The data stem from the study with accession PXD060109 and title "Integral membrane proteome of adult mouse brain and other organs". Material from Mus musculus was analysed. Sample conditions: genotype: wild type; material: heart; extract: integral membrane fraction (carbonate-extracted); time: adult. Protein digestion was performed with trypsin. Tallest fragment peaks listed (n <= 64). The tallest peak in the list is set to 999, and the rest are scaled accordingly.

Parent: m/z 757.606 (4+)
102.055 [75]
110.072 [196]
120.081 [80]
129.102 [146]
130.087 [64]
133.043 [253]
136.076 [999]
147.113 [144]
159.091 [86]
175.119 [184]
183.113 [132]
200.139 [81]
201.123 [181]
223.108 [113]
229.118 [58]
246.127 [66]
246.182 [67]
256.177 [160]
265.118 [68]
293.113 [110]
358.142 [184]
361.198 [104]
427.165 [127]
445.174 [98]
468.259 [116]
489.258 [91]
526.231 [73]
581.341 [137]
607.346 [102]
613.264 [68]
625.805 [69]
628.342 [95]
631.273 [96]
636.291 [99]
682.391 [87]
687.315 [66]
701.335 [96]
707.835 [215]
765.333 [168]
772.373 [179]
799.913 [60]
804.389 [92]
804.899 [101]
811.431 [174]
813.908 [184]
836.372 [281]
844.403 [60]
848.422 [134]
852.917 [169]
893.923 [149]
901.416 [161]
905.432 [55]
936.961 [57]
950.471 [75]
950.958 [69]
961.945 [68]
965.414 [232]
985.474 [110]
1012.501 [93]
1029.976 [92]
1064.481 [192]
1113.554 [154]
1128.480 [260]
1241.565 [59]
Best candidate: RVPDITEC(+71.04)KEGDVLC(+57.02)IYEAEM(+15.99)QWR, fairly confident
Modifications: propionamide on C8, carbamidomethylation on C15 and oxidation on M21 | Chemical formula: C129H203N35O43S3 | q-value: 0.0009 | From protein: NADH dehydrogenase [ubiquinone] 1 beta subcomplex subunit 10 (Ndufb10, Q9DCS9) | Taxon: Mus musculus | Precursor neutral mass: 3026.395 Da | Order taken from the database: R1-V2, P3-D4, K9-D12, V13-L14
Fragment matches:
m/z 175.119: y1+
m/z 361.198: y2+
m/z 489.258: y3+
m/z 636.291: y4+
m/z 765.333: y5+
m/z 836.372: y6+
m/z 965.414: y7+
m/z 1128.480: y8+
m/z 1241.565: y9+
m/z 256.177: b2+
m/z 468.259: b4+
m/z 581.341: b5+
m/z 682.391: b6+
m/z 811.431: b7+
m/z 985.474: b8+
m/z 707.835: b12++
m/z 813.908: b14++
m/z 893.923: b15++
m/z 950.471: b16++
m/z 701.335: y5-CH4SO+
m/z 772.373: y6-CH4SO+
m/z 901.416: y7-CH4SO+
m/z 1064.481: y8-CH4SO+
m/z 120.081: b2-NH3++
m/z 804.899: b14-H2O++
m/z 201.123: int(DI-CO)
m/z 229.118: int(DI)
m/z 265.118: int(YE-CO)
m/z 293.113: int(YE)
m/z 102.055: immonium E
m/z 133.043: immonium C(cam)
m/z 136.076: immonium Y
m/z 159.091: immonium W